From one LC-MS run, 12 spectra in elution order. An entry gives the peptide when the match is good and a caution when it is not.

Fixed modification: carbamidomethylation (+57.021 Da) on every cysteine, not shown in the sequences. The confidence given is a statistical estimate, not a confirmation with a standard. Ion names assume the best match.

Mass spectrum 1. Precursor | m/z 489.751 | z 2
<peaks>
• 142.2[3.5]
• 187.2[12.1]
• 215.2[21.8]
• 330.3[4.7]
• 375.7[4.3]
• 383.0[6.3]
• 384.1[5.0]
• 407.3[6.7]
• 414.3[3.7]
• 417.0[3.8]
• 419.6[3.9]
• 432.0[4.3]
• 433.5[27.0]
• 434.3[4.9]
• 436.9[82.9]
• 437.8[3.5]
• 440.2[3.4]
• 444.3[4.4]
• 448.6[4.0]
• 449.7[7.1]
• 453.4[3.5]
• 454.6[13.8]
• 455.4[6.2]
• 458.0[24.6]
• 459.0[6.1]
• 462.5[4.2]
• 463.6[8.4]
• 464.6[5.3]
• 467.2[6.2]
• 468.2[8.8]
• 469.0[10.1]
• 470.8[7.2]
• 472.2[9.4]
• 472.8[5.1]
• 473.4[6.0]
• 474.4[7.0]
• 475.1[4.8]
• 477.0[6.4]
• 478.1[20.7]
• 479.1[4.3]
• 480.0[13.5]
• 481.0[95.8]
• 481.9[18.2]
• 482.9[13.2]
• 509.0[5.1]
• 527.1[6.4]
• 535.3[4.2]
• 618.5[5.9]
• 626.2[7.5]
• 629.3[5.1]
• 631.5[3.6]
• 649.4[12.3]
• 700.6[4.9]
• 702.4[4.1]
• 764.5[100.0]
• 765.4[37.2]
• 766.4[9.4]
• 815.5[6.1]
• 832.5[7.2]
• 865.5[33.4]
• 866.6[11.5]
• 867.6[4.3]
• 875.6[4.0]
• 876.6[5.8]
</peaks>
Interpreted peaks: y3 +M(ox)IK at 407.3, y5 +NQ at 649.4, y6 +D at 764.5, y7 +T at 865.5, y7 2+ at 433.5, b2 +IT at 215.2, b3 +D at 330.3, b4 +N at 444.3, b7 +QM(ox)I at 832.5, y5-H2O at 631.5, b6-NH3 at 702.4, b7-NH3 at 815.5, a2 at 187.2, precursor-H2O 2+ at 481.0, y6 isotope at 765.4, y7 isotope at 866.6
Rank 1: ITDNQM(ox)IK, probability 99%
Mods: oxidation on M6; Calculated monoisotopic mass: 977.4852 Da; Bonds covered: 6 of 7; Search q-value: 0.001; Residues the ladder does not order: M6-I7

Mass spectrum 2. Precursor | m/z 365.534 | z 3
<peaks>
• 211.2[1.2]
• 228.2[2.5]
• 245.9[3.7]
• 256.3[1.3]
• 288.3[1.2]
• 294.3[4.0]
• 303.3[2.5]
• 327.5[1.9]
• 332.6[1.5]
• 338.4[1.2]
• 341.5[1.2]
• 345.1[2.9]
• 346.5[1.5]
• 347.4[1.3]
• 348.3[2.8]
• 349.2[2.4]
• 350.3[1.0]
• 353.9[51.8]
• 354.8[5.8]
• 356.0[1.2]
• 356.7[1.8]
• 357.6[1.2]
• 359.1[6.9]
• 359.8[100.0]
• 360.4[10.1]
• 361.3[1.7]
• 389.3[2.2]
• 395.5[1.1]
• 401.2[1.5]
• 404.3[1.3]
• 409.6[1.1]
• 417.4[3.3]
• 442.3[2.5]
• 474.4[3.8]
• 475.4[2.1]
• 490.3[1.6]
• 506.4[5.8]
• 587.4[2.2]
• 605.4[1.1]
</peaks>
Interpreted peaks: y3 +TLR at 389.3, y4 2+ +T at 245.9, b4 at 442.3, b5 2+ +Y at 303.3, b6 2+ +T at 353.9, b5-H2O at 587.4, precursor-H2O 3+ at 359.8
Rank 1: KSPEYTTLR, probability 80%

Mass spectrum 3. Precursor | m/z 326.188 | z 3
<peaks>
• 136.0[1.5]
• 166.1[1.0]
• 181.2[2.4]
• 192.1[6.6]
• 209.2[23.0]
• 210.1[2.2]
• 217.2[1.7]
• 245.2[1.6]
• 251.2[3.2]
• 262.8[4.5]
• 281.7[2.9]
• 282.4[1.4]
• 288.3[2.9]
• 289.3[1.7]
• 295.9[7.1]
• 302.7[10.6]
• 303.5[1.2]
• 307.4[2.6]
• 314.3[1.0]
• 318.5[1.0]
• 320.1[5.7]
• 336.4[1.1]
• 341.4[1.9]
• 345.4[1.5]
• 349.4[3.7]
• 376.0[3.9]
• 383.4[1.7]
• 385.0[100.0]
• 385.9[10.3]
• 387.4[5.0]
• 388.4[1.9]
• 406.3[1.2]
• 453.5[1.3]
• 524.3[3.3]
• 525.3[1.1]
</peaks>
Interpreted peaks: y2 +LR at 288.3, y3 +V at 387.4, y4 +H at 524.3, y4 2+ at 262.8, y6 2+ +PF at 385.0, y7 3+ +H at 302.7, b2 +AH at 209.2, b5 2+ +PFH at 295.9, a2 at 181.2, y4 isotope at 525.3
Rank 1: AHPFHVLR, probability 99%
Mods: none; Calculated monoisotopic mass: 975.5403 Da; Bonds covered: 5 of 7; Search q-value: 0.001; Residues the ladder does not order: P3-F4, L7-R8

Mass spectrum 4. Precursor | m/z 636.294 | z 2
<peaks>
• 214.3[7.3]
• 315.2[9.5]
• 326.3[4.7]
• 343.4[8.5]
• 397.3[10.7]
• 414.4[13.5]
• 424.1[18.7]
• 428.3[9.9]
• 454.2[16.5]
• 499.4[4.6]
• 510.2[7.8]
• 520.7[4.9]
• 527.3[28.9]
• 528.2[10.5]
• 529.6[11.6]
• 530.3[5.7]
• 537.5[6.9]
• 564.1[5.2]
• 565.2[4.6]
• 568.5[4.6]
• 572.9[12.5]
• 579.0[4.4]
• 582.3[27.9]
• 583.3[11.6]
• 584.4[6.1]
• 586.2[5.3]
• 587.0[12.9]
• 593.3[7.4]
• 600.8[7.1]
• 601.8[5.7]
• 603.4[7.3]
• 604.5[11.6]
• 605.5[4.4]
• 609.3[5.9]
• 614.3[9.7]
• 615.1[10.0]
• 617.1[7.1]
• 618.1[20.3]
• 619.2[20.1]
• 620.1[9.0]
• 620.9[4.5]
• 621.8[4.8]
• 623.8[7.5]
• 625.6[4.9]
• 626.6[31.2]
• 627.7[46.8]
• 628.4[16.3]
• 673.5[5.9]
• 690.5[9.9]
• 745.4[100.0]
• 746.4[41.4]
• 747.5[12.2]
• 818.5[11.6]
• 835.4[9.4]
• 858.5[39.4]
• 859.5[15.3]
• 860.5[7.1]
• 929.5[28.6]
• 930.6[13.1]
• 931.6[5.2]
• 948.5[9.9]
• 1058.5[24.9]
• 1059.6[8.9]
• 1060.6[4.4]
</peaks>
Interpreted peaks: y3 +M(ox)CK at 454.2, y4 +Q at 582.3, y5 +Y at 745.4, y6 +I at 858.5, y7 +A at 929.5, y8 +E at 1058.5, y9 2+ +N at 587.0, b2 +VN at 214.3, b3 +E at 343.4, b4 +A at 414.4, b5 +I at 527.3, b6 +Y at 690.5, b7 +Q at 818.5, b3-NH3 at 326.3, b4-NH3 at 397.3, b5-NH3 at 510.2, b6-NH3 at 673.5, b8-NH3 at 948.5, a3 at 315.2, a5 at 499.4, precursor-H2O 2+ at 627.7, b5 isotope at 528.2, y4 isotope at 583.3, y5 isotope at 746.4, y6 isotope at 859.5, y7 isotope at 930.6, y8 isotope at 1059.6
Rank 1: VNEAIYQM(ox)CK, probability 99%
Mods: oxidation on M8; Calculated monoisotopic mass: 1270.5686 Da; Bonds covered: 7 of 9; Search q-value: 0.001; Residues the ladder does not order: M8-K10

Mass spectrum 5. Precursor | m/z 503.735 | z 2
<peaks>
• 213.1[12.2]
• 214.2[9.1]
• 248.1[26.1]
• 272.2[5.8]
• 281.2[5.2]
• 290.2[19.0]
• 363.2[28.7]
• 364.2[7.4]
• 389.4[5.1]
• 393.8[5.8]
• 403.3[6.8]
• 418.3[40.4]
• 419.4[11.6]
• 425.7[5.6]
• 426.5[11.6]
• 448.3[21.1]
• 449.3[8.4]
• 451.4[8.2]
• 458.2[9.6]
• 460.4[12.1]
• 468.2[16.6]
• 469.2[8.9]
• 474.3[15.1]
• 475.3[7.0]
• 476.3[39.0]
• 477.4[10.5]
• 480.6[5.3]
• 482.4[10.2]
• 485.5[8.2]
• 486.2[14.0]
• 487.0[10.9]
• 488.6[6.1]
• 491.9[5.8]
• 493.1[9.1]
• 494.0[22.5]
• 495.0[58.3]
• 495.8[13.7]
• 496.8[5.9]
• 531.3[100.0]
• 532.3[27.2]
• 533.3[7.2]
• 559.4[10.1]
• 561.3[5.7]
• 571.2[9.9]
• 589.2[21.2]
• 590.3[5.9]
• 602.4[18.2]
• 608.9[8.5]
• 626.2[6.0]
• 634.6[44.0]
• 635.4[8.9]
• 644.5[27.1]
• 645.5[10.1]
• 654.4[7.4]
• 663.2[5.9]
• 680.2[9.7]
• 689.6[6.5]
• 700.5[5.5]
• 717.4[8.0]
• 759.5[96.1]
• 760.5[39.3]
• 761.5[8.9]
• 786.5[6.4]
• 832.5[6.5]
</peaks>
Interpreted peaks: y2 +DR at 290.2, y3 +Q at 418.3, y4 +L at 531.3, y5 +I at 644.5, y6 +D at 759.5, y7 2+ +C at 460.4, b2 +SC at 248.1, b3 +D at 363.2, b4 +I at 476.3, b5 +L at 589.2, b6 +Q at 717.4, b7 +D at 832.5, y2-H2O at 272.2, b4-H2O at 458.2, b6-NH3 at 700.5, a4 at 448.3, a5 at 561.3, precursor-H2O 2+ at 495.0, b3 isotope at 364.2, y3 isotope at 419.4, b4 isotope at 477.4, y4 isotope at 532.3, b5 isotope at 590.3, y5 isotope at 645.5, y6 isotope at 760.5
Rank 1: SCDILQDR, probability 99%
Mods: only the fixed ones; Calculated monoisotopic mass: 1005.4549 Da; Bonds covered: 7 of 7; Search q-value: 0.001; Residues the ladder does not order: none

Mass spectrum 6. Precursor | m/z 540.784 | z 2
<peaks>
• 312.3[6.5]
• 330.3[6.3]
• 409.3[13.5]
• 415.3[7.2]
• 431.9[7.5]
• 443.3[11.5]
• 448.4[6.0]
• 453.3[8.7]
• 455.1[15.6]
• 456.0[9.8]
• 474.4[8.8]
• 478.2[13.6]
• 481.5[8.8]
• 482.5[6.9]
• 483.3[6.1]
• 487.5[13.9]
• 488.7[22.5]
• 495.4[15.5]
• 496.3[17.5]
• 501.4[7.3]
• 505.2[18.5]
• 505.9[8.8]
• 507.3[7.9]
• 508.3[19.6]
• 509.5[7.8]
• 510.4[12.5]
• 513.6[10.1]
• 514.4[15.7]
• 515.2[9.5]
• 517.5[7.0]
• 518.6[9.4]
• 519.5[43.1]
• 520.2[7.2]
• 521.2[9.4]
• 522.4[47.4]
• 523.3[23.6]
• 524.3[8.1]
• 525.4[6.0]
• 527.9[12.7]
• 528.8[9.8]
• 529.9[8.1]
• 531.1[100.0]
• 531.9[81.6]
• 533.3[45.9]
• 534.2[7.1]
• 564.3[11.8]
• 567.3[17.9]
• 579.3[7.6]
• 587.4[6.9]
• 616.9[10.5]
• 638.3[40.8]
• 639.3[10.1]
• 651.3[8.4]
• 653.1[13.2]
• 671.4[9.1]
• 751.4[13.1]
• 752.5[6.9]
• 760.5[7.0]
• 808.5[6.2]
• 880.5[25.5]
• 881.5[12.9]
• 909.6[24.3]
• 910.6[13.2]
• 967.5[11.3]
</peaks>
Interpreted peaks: y4 at 496.3, y5 +A at 567.3, y6 +A at 638.3, y7 +I at 751.4, y8 +E at 880.5, y9 +S at 967.5, b3 +ISE at 330.3, b4 +I at 443.3, b5 +A at 514.4, b3-H2O at 312.3, a4 at 415.3, y6 isotope at 639.3, y7 isotope at 752.5, y8 isotope at 881.5
Rank 1: ISEIAADYAK, probability 99%
Mods: none; Calculated monoisotopic mass: 1079.5499 Da; Bonds covered: 6 of 9; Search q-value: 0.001; Residues the ladder does not order: D7-K10

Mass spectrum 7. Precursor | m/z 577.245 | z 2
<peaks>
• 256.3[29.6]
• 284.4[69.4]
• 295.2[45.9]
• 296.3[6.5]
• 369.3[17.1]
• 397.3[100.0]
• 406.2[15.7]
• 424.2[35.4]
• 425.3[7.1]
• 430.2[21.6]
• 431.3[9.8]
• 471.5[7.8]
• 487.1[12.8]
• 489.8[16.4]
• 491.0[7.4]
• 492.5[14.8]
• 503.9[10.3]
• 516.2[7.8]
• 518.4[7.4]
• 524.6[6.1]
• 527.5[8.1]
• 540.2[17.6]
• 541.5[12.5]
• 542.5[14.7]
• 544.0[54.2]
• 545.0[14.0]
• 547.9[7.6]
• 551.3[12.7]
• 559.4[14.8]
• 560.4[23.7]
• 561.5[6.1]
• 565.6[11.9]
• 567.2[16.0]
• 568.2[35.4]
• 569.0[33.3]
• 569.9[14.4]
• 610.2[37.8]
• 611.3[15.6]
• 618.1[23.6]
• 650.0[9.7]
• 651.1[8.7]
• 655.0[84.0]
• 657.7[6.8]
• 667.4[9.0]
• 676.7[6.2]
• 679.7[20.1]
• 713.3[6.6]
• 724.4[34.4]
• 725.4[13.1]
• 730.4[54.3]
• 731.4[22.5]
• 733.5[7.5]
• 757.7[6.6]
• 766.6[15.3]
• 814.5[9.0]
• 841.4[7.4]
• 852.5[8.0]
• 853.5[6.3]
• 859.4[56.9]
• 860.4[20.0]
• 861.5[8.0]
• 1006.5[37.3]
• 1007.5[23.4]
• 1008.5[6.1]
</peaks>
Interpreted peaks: y2 +FE at 295.2, y3 +E at 424.2, y4 +W at 610.2, y5 +G at 667.4, y6 +G at 724.4, y7 +Q at 852.5, b4 at 430.2, b5 +G at 487.1, b7 +GW at 730.4, b8 +E at 859.4, b9 +F at 1006.5, y3-H2O at 406.2, b7-NH3 at 713.3, b8-H2O at 841.4, a6 at 516.2, precursor-H2O 2+ at 568.2, y3 isotope at 425.3, y4 isotope at 611.3, y6 isotope at 725.4, b7 isotope at 731.4, b8 isotope at 860.4, b9 isotope at 1007.5
Rank 1: ATEQGGWEFE, probability 99%
Mods: none; Calculated monoisotopic mass: 1152.4724 Da; Bonds covered: 7 of 9; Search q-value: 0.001; Residues the ladder does not order: A1-E3

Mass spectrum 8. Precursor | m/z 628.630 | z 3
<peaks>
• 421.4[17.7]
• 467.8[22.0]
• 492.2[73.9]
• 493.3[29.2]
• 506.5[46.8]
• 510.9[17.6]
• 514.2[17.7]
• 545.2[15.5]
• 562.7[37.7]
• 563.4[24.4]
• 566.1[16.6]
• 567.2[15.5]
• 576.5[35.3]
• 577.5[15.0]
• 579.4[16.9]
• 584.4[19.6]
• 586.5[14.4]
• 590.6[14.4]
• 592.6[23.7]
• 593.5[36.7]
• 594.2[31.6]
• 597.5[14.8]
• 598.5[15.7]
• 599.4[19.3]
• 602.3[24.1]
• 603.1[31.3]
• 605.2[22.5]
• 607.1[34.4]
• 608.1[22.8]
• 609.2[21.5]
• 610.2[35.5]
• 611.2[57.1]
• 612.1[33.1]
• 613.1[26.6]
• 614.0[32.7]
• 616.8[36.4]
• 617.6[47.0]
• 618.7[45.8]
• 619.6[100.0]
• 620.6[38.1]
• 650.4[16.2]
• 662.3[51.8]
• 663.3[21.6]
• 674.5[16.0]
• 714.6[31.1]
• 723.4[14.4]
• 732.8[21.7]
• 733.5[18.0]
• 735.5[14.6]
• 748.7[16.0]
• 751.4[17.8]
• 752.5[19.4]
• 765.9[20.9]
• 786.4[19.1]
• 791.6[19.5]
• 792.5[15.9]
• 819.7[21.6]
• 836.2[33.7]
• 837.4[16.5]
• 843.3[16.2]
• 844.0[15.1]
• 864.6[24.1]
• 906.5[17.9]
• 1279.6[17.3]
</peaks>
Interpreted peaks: -
Rank 1: none found

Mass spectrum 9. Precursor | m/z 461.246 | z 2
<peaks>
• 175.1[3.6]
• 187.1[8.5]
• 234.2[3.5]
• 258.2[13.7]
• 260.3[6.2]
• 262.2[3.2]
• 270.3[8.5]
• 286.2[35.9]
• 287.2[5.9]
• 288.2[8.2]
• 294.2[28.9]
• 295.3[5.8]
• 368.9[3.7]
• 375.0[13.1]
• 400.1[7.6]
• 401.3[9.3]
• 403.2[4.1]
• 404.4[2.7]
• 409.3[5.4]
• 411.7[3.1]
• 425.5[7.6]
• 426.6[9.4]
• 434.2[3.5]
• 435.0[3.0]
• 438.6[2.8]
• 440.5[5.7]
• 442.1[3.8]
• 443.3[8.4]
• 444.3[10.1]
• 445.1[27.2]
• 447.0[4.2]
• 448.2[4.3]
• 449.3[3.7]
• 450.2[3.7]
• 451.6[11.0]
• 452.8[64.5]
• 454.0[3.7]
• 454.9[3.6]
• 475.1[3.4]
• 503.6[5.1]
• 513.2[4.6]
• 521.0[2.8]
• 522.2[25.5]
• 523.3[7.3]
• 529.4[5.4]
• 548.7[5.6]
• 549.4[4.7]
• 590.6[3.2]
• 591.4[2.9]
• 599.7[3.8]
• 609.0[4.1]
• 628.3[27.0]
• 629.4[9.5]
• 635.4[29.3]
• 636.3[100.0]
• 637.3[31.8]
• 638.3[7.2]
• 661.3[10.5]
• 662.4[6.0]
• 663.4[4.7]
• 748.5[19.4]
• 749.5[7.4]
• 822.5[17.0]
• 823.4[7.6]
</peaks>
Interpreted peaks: y2 +FK at 294.2, y3 +D at 409.3, y4 +L at 522.2, y5 +N at 636.3, y6 +W at 822.5, b2 +VW at 286.2, b3 +N at 400.1, b4 +L at 513.2, b5 +D at 628.3, a2 at 258.2, y4 isotope at 523.3, b5 isotope at 629.4, y5 isotope at 637.3, y6 isotope at 823.4
Rank 1: VWNLDFK, probability 95%
Mods: none; Calculated monoisotopic mass: 920.4756 Da; Bonds covered: 5 of 6; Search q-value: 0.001; Residues the ladder does not order: F6-K7

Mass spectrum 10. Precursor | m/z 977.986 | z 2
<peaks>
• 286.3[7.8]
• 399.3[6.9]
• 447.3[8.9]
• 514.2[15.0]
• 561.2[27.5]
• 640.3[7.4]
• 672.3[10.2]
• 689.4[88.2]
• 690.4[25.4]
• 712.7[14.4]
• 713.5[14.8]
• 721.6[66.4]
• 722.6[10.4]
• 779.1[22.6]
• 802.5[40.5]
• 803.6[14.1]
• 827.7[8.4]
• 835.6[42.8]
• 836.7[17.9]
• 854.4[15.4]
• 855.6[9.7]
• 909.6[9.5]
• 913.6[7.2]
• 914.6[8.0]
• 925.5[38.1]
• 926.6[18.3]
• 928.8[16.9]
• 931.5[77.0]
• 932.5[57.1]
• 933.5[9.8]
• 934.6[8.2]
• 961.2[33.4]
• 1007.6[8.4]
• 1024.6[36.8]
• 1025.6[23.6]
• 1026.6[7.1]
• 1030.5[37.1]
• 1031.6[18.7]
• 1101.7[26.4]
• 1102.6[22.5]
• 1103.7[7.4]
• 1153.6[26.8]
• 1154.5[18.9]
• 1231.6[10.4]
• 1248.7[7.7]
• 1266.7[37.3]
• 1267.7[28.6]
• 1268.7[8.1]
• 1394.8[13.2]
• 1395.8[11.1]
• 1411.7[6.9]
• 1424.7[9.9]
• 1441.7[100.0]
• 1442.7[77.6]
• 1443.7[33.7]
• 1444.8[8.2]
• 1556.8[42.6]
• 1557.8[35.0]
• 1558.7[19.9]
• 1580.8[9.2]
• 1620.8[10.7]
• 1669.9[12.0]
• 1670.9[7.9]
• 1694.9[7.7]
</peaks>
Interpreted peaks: y4 at 447.3, y5 +N at 561.2, y6 +Q at 689.4, y7 +I at 802.5, y8 +E at 931.5, y9 +V at 1030.5, y10 +A at 1101.7, y13 +PNE at 1441.7, y13 2+ at 721.6, y14 +D at 1556.8, y14 2+ at 779.1, y15 +L at 1669.9, y15 2+ at 835.6, y16 2+ +W at 928.8, b2 +VW at 286.3, b3 +L at 399.3, b4 +D at 514.2, b7 +PNE at 854.4, b8 +A at 925.5, b9 +V at 1024.6, b10 +E at 1153.6, b11 +I at 1266.7, b12 +Q at 1394.8, y6-NH3 at 672.3, y8-H2O at 913.6, y13-NH3 at 1424.7, b9-NH3 at 1007.6, b11-H2O at 1248.7, y6 isotope at 690.4, y7 isotope at 803.6, b7 isotope at 855.6, b8 isotope at 926.6, y8 isotope at 932.5, b9 isotope at 1025.6, y9 isotope at 1031.6, y10 isotope at 1102.6, b10 isotope at 1154.5, b11 isotope at 1267.7, b12 isotope at 1395.8, y13 isotope at 1442.7, y14 isotope at 1557.8, y15 isotope at 1670.9
Rank 1: VWLDPNEAVEIQNANSR, probability 99%
Mods: none; Calculated monoisotopic mass: 1953.9545 Da; Bonds covered: 11 of 16; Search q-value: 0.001; Residues the ladder does not order: P5-E7, A14-R17

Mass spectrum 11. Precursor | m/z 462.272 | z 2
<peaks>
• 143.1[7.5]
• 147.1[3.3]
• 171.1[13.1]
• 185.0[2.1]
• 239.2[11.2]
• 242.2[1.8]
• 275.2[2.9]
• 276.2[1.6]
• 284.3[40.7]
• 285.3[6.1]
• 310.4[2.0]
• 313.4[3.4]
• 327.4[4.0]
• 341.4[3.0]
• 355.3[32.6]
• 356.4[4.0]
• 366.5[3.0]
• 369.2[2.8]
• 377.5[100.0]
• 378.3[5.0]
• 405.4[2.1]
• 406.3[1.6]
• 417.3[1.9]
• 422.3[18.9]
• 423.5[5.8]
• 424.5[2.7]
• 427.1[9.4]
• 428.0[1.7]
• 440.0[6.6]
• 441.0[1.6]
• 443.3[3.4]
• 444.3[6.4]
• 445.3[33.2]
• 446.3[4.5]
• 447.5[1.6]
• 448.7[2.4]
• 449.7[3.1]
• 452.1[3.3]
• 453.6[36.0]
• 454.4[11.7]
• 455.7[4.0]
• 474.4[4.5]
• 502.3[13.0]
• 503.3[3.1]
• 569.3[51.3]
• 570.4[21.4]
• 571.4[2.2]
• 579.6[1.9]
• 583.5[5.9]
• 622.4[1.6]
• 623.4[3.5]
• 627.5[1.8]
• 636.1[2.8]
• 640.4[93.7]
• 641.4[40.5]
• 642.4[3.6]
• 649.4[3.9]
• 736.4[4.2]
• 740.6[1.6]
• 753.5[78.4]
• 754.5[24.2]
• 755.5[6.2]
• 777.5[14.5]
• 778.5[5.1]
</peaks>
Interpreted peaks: y1 +K at 147.1, y2 +Q at 275.2, y3 +F at 422.3, y4 +F at 569.3, y5 +A at 640.4, y6 +I at 753.5, y6 2+ at 377.5, b2 +GL at 171.1, b3 +I at 284.3, b4 +A at 355.3, b5 +F at 502.3, b6 +F at 649.4, b7 +Q at 777.5, y5-NH3 at 623.4, y6-NH3 at 736.4, a2 at 143.1, a5 at 474.4, precursor-H2O 2+ at 453.6, b4 isotope at 356.4, b5 isotope at 503.3, y4 isotope at 570.4, y5 isotope at 641.4, y6 isotope at 754.5, b7 isotope at 778.5
Rank 1: GLIAFFQK, probability 99%
Mods: none; Calculated monoisotopic mass: 922.5276 Da; Bonds covered: 6 of 7; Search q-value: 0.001; Residues the ladder does not order: G1-L2

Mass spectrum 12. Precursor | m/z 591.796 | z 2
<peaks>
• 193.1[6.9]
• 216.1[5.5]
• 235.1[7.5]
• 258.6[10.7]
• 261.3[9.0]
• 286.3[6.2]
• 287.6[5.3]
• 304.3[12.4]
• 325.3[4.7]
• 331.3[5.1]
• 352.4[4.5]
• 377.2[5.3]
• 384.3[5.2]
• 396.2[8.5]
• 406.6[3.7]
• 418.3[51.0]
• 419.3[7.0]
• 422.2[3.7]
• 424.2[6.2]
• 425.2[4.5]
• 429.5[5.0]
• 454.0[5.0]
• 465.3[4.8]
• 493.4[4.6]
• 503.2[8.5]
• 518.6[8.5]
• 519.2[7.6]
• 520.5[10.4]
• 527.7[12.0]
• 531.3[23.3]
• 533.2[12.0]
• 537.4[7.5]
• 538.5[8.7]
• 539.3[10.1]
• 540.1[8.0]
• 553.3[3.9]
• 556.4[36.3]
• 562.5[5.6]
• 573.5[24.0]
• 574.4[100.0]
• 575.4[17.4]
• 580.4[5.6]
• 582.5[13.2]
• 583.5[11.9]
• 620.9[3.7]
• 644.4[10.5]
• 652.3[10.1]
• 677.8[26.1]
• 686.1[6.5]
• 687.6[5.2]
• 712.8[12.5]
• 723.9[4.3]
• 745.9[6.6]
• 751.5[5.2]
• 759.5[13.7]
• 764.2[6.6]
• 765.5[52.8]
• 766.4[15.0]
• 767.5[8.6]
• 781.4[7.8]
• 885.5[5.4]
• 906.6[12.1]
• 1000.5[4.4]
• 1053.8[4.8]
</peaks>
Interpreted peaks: y2 +ER at 304.3, y3 +N at 418.3, y4 +L at 531.3, y5 +L at 644.4, y6 +D at 759.5, y7 +F at 906.6, y7 2+ at 454.0, y8 +F at 1053.8, y8 2+ at 527.7, b3 +(ac)-SFF at 424.2, b4 +D at 539.3, b5 +L at 652.3, b6 +L at 765.5, y2-H2O at 286.3, a3 at 396.2, y3 isotope at 419.3, b6 isotope at 766.4
Rank 1: (ac)-SFFDLLNER, probability 99%
Mods: acetylation on the N-terminus; Calculated monoisotopic mass: 1181.5717 Da; Bonds covered: 7 of 8; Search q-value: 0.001; Residues the ladder does not order: E8-R9

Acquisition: Derived from Leishmania infantum. Affinity purification–mass spectrometry was used to define the interactomes of the Cullin-1-RING ligase components SKP1 and CUL1 in Leishmania infantum promastigotes. Lines expressing endogenously tagged 3xmyc-mCherry::SKP1 or 3xmyc-mCherry::CUL1 (three replicates each) were immunoprecipitated with anti-myc beads and compared to the untagged parental Cas9 T7 line (two replicates) as a negative control. Sample details: material: promastigote cells; genotype: 3xmyc-mCherry::CUL1 tagged; treatment: anti-myc pull-down, bait CUL1; extract: anti-myc immunoprecipitate, on-bead tryptic digest. enzyme=trypsin. The peptide ions were fragmented by CID; the mass spectrometer was LTQ Orbitrap Velos. Fragments were measured at unit resolution, so match them within 0.5 m/z.